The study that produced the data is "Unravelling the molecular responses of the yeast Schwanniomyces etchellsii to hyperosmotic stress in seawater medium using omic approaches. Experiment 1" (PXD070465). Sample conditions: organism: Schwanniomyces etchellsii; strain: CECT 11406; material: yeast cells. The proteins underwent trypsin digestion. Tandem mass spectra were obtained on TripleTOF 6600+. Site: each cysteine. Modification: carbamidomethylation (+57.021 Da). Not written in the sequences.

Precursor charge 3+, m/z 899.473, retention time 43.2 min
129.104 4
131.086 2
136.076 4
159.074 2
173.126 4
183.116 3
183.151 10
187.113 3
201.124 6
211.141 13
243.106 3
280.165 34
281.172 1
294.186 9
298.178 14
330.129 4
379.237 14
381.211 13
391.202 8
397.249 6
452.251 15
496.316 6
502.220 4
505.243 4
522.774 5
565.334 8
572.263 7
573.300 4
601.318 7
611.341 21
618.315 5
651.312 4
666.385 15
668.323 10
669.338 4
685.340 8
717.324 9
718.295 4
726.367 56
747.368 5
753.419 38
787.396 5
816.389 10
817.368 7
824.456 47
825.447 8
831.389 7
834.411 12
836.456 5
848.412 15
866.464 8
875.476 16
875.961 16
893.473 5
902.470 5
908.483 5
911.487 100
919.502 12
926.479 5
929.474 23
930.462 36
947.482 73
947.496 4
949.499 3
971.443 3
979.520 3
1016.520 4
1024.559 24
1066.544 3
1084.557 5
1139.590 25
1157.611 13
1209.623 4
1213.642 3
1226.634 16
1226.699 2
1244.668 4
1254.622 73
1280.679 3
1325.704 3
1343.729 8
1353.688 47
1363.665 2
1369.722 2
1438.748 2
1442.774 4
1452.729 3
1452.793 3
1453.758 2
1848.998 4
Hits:
#1 LSELNQYVPISVVDDLSASTLASFK - high, 99%
Mods: none
Calculated monoisotopic mass: 2695.3956 Da
Matched intensity: 70%
Bonds covered: 18 of 24
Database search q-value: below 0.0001
Precursor neutral mass: 2695.397 Da
Residues whose order the peaks leave open: L1-S2, E3-Q6, P9-I10, F24-K25
Matched peaks:
| m/z | ion |
|---|---|
| 294.186 | y(2) |
| 381.211 | y(3) |
| 452.251 | y(4) |
| 565.334 | y(5) |
| 666.385 | y(6) |
| 753.419 | y(7) |
| 824.456 | y(8) |
| 911.487 | y(9) |
| 1024.559 | y(10) |
| 1139.590 | y(11) |
| 1254.622 | y(12) |
| 1353.688 | y(13) |
| 875.476 | y(17)++ |
| 1848.998 | y(18) |
| 201.124 | b(2) |
| 685.340 | b(6) |
| 848.412 | b(7) |
| 947.482 | b(8) |
| 1157.611 | b(10) |
| 1244.668 | b(11) |
| 1343.729 | b(12) |
| 1442.774 | b(13) |
| 129.104 | y(1)-H2O |
| 866.464 | y(17)-H2O++ |
| 183.116 | b(2)-H2O |
| 668.323 | b(6)-NH3 |
| 831.389 | b(7)-NH3 |
| 929.474 | b(8)-H2O |
| 930.462 | b(8)-NH3 |
| 1226.634 | b(11)-H2O |
| 1325.704 | b(12)-H2O |
| 173.126 | a(2) |
| 893.473 | p-H2O+++ |
| 280.165 | int. PIS-H2O |
| 298.178 | int. PIS |
| 330.129 | int. VDD |
| 496.316 | int. PISVV |
| 505.243 | int. NQYV |
| 611.341 | int. PISVVD |
| 136.076 | immonium Y |